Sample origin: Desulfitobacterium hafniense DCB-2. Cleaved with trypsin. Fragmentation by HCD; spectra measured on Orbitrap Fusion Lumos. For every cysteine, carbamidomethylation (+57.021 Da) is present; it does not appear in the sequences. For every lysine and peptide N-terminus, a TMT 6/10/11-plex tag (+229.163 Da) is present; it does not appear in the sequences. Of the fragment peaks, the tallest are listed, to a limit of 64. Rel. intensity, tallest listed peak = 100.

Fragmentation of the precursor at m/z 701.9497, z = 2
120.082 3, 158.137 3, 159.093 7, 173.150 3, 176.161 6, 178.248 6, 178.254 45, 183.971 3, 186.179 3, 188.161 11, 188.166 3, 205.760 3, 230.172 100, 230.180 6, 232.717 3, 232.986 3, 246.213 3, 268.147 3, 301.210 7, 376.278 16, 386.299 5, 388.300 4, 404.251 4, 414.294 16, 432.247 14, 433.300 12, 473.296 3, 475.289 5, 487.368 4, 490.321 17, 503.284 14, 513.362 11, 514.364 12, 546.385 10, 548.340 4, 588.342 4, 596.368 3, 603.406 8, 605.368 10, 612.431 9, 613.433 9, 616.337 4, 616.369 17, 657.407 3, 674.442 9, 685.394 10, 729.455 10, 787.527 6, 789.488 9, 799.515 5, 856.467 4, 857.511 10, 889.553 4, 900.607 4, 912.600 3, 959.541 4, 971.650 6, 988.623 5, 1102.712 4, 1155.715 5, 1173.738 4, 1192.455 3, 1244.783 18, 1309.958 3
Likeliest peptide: W[Oxidation]ALLQLGK
Confidence: fairly high
Alternative assignments: -
PTMs: oxidation on W1 | Monoisotopic mass: 1401.8750 Da | Precursor mass error: +7.0 ppm | Backbone bonds with an ion: 7 of 7 | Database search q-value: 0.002 | Protein: Isoleucine--tRNA ligase (ileS, B8FT35) | Protein positions: 679-686 | Protein's organism: Desulfitobacterium hafniense
Ion assignments: 376.278 (y1); 433.300 (y2); 546.385 (y3); 674.442 (y4); 787.527 (y5); 900.607 (y6); 971.650 (y7); 432.247 (b1); 503.284 (b2); 616.369 (b3); 729.455 (b4); 857.511 (b5); 404.251 (a1); 475.289 (a2); 159.093 (imm W); 230.172 (intact tag)